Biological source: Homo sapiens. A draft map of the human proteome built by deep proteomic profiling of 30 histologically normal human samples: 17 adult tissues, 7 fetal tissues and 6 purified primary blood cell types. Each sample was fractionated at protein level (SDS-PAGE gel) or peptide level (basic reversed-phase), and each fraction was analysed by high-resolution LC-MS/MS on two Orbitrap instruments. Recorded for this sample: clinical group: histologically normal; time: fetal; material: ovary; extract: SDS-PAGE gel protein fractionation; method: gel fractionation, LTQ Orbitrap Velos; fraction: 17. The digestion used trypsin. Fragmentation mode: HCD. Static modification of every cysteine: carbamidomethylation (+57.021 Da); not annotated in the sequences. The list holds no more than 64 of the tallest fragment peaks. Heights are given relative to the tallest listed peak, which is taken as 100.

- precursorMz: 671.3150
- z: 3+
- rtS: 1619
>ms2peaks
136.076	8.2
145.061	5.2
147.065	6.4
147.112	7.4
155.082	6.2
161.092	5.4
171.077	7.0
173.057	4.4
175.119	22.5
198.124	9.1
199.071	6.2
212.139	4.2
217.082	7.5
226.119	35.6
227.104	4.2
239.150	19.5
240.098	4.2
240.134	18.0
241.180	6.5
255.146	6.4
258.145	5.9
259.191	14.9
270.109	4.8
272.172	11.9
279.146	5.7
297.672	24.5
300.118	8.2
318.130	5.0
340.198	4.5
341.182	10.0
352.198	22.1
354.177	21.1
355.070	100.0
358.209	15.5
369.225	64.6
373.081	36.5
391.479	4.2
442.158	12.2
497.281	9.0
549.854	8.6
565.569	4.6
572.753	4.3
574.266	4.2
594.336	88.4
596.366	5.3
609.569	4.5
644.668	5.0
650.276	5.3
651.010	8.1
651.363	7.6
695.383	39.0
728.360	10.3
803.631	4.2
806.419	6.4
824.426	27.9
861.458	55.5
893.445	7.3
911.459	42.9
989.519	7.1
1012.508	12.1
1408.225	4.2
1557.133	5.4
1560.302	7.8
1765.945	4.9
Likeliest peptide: QKTPGN(+0.98)GDGGSTSETPQPPR, probability 99%
Precursor error: -0.5 ppm
From protein: Mortality factor 4-like protein 1 (MORF4L1, Q9UBU8)
Location: 154-173
Protein's organism: Homo sapiens
Order not shown by the fragments: Q1-T3, P4-S11
Interpreted peaks: 145.061 [int. GS]; 155.082 [int. PG]; 173.057 [int. GN(+0.98)]; 175.119 [y1]; 198.124 [int. PQ-CO]; 199.071 [int. SE-H2O]; 217.082 [int. SE]; 226.119 [int. PQ]; 239.150 [b2-H2O]; 240.134 [b2-NH3]; 255.146 [y2-NH3]; 270.109 [int. PGN(+0.98)]; 272.172 [y2]; 297.672 [y5 2+]; 300.118 [int. TSE-H2O]; 318.130 [int. TSE]; 340.198 [b3-H2O]; 341.182 [b3-NH3]; 352.198 [y3-NH3]; 358.209 [b3]; 369.225 [y3]; 442.158 [int. PGN(+0.98)GD]; 497.281 [y4]; 594.336 [y5]; 650.276 [b14-H2O 2+]; 695.383 [y6]; 806.419 [y7-H2O]; 824.426 [y7]; 893.445 [y8-H2O]; 911.459 [y8]; 1012.508 [y9]